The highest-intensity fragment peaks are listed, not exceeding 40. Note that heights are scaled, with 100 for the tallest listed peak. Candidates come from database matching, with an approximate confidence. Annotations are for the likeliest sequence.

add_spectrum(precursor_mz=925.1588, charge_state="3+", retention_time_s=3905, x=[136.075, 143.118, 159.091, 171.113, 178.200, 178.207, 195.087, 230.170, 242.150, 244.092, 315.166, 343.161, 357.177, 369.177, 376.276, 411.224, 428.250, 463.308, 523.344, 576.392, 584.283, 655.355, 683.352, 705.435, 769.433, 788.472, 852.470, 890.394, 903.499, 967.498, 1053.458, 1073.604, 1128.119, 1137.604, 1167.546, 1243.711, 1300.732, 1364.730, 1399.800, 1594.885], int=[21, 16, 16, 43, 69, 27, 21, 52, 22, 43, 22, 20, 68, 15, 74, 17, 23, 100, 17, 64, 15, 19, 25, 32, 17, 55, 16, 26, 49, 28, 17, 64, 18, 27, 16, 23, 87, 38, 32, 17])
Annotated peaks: 143.12 (a2), 171.11 (b2), 230.17 (cleaved tag), 242.15 (b3), 244.09 (int. GAD), 343.16 (int. GADV), 357.18 (b4), 376.28 (y1), 463.31 (y2), 576.39 (y3), 705.44 (y4), 788.47 (y5-CH4SO), 852.47 (y5), 903.50 (y6-CH4SO), 967.50 (y6), 1073.60 (y8-CH4SO), 1137.60 (y8), 1243.71 (y10-CH4SO), 1300.73 (y11-CH4SO), 1364.73 (y11), 1399.80 (y12-CH4SO)
Ranked matches: {"LGADVTAVEFLGHVGGIGIDM[+15.9949]EISK[+229.1629]": "90%"}
Mods: oxidation on M21 and a TMT 6/10/11-plex tag on K25 | Molecular formula: C120[13C]4H202N29[15N]O39S | Theoretical neutral mass: 2772.4571 Da | Mass error: -0.9 ppm | Explained intensity: 69% | Bond coverage: 11 of 24 | Species: Mus musculus | Order not shown by the fragments: L1-G2, V5-V14, G15-I17, G18-I19

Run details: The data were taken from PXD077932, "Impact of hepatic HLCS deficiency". Origin (species): Mus musculus. Experimental condition: run type: fraction series; material: liver; genotype: Hlcs floxed; time: 24 h fasted; tmt mix: eGFP-injected control and iCre-injected Hlcs liver knockout; fraction: 2. Enzyme used for proteolysis: trypsin. Precursors were fragmented using HCD; instrument: Orbitrap Fusion Lumos.